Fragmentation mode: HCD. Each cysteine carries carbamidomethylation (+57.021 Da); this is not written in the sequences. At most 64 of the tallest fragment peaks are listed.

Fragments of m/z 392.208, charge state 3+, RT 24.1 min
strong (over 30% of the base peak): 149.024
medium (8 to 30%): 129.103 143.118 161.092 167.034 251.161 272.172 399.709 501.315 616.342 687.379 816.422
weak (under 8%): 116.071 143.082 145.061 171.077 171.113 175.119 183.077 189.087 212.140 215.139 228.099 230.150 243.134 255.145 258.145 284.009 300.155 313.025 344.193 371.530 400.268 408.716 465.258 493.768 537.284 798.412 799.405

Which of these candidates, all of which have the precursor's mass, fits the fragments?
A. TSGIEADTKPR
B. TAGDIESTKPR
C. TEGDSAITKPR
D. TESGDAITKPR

(A)
Count of matched b and y ions: 14 for A, 6 for B, 6 for C and 6 for D.

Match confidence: 99%
Fragment annotation: GI-CO internal at 143.118, SG internal at 145.061, a2+ at 161.092, b2-H2O+ at 171.077, GI internal at 171.113, y1+ at 175.119, b2+ at 189.087, TK-H2O internal at 212.140, IE-CO internal at 215.139, b3-H2O+ at 228.099, TK internal at 230.150, IE internal at 243.134, y4++ at 251.161, y2-NH3+ at 255.145, SGI internal at 258.145, y2+ at 272.172, GIE internal at 300.155, y6++ at 344.193, y7-H2O++ at 399.709, y3+ at 400.268, y7++ at 408.716, y8++ at 465.258, y9++ at 493.768, y4+ at 501.315, y10++ at 537.284, y5+ at 616.342, y6+ at 687.379, y7-H2O+ at 798.412, y7+ at 816.422